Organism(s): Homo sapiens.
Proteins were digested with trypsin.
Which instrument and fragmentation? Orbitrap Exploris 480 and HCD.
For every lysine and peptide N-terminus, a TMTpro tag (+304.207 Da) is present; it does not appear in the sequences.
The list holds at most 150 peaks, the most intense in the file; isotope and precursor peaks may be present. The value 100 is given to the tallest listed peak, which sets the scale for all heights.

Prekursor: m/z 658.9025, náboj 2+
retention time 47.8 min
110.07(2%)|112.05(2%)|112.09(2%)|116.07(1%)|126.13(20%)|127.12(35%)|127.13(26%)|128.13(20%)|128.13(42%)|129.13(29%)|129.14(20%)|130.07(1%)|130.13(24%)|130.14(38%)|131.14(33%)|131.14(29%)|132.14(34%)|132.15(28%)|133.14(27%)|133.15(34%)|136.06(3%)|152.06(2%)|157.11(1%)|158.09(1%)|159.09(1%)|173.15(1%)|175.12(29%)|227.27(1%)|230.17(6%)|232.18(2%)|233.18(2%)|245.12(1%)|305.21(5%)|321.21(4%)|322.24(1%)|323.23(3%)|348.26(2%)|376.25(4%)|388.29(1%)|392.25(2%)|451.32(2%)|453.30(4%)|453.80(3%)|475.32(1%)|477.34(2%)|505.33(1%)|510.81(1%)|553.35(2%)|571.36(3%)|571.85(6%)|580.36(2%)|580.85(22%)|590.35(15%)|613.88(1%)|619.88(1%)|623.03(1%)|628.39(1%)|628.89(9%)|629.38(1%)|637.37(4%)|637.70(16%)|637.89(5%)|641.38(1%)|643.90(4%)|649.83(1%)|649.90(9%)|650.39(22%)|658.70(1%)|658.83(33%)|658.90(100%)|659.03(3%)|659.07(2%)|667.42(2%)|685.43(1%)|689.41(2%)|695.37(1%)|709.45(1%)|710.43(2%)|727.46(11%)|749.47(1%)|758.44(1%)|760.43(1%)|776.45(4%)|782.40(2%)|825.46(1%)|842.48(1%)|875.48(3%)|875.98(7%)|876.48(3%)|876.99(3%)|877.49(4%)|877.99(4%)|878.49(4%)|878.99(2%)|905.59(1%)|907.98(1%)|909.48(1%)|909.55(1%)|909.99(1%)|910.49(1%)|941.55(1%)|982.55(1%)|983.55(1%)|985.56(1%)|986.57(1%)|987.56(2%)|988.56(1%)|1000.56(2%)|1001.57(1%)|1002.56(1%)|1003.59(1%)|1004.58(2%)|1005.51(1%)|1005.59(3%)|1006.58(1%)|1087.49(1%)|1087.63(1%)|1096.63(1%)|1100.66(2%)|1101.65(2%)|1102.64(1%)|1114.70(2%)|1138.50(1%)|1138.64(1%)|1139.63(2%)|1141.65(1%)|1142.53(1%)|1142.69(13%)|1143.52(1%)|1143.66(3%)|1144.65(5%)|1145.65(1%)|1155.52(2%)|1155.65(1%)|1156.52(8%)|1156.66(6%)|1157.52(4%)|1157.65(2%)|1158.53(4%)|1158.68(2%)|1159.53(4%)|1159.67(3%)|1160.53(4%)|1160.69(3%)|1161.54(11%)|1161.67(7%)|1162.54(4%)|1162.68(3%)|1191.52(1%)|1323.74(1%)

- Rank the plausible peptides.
  AVDVSPLRR
Estimated probability: 0.99

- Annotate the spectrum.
  658.90,prec++
128.13,reporter
130.14,reporter
127.12,reporter
133.15,reporter
132.14,reporter
131.14,reporter
129.13,reporter
131.14,reporter
175.12,y1
132.15,reporter
133.14,reporter
127.13,reporter
130.13,reporter
650.39,prec-NH3++
129.14,reporter
126.13,reporter
128.13,reporter
590.35,b3
1142.69,b8
727.46,y6
649.90,prec-H2O++
571.85,b8++
305.21,cleaved tag
776.45,b5
376.25,b1
348.26,a1
710.43,y6-NH3
689.41,b4
112.09,Imm-R-NH3
941.55,y8
158.09,y1-NH3
628.39,y5
758.44,b5-H2O
475.32,b2
842.48,y7
825.46,y7-NH3
157.11,y1-H2O
709.45,y6-H2O

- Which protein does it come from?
  Small ribosomal subunit protein uS7 (RPS5, P46782), residues 138 to 146.

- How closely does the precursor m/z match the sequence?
  Taking 658.9021 as the calculated m/z, the error equals +0.6 ppm.

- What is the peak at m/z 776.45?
  mz=776.45; ion=b5; description=the first 5 residues (AVDVS), charge 1+